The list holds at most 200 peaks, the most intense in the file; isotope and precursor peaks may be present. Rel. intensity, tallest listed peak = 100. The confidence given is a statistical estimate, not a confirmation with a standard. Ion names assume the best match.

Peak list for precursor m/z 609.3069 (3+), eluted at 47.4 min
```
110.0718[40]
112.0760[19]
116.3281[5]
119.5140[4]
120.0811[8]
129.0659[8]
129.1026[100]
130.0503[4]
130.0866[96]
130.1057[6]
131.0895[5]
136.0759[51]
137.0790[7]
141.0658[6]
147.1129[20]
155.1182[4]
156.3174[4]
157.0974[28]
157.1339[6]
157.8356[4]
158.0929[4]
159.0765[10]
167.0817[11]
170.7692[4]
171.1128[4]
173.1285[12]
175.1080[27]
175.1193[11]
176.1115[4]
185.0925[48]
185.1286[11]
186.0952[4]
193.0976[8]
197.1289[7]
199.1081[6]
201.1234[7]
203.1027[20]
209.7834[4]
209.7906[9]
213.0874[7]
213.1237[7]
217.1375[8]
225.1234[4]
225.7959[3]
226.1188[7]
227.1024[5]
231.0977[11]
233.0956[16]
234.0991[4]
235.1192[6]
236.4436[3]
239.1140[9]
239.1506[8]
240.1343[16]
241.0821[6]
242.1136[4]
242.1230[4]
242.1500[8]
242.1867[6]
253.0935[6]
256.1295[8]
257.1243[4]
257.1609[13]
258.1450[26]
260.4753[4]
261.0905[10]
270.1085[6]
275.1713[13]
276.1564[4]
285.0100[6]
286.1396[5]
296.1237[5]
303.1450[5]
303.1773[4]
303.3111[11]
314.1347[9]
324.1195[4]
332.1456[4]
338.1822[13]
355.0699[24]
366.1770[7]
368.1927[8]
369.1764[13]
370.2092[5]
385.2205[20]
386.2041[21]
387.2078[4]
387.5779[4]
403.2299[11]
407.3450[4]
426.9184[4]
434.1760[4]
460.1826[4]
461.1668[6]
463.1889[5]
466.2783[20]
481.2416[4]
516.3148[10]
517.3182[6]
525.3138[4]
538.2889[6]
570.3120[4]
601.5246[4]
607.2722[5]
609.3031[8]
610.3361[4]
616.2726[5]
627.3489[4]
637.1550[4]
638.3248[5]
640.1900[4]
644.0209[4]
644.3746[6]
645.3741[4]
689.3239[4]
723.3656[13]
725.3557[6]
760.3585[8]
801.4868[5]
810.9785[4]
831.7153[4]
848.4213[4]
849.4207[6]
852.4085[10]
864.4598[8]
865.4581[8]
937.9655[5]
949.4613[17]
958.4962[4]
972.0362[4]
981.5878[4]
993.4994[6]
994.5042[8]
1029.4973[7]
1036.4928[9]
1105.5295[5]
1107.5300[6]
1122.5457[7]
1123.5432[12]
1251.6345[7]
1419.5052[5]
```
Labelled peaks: 147.1129 -> y1 | 275.1713 -> y2 | 403.2299 -> y3 | 516.3148 -> y4 | 644.3746 -> y5 | 864.4598 -> y7 | 993.4994 -> y8 | 1122.5457 -> y9 | 203.1027 -> b2 | 332.1456 -> b3 | 463.1889 -> b4 | 129.1026 -> y1-H2O | 130.0866 -> y1-NH3 | 257.1609 -> y2-H2O | 258.1450 -> y2-NH3 | 385.2205 -> y3-H2O | 386.2041 -> y3-NH3 | 627.3489 -> y5-NH3 | 185.0925 -> b2-H2O | 314.1347 -> b3-H2O | 175.1080 -> a2 | 609.3031 -> precursor 3+ | 370.2092 -> internal-QIQ | 136.0759 -> immonium Y | 130.1057 -> y1-H2O isotope | 131.0895 -> y1-NH3 isotope | 137.0790 -> immonium Y isotope | 176.1115 -> a2 isotope | 186.0952 -> b2-H2O isotope | 387.2078 -> y3-NH3 isotope | 517.3182 -> y4 isotope | 645.3741 -> y5 isotope | 865.4581 -> y7 isotope
Sequence: TTEMLKEEGYQIQQK
Estimated confidence: 99%
Mods: none | Formula: C78H128N20O28S | Calculated monoisotopic mass: 1824.8928 Da | Precursor error: +3.3 ppm | Protein: DPY30 domain containing 2 (Dydc2, Q9D3X8) | Residues: 70-84 | Organism: Mus musculus

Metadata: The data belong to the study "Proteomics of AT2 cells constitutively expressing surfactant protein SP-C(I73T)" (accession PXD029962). Sample origin: Mus musculus. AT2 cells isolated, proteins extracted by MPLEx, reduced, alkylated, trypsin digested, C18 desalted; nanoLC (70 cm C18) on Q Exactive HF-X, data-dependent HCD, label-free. Proteins were subjected to digestion with trypsin. Fragmentation type: HCD.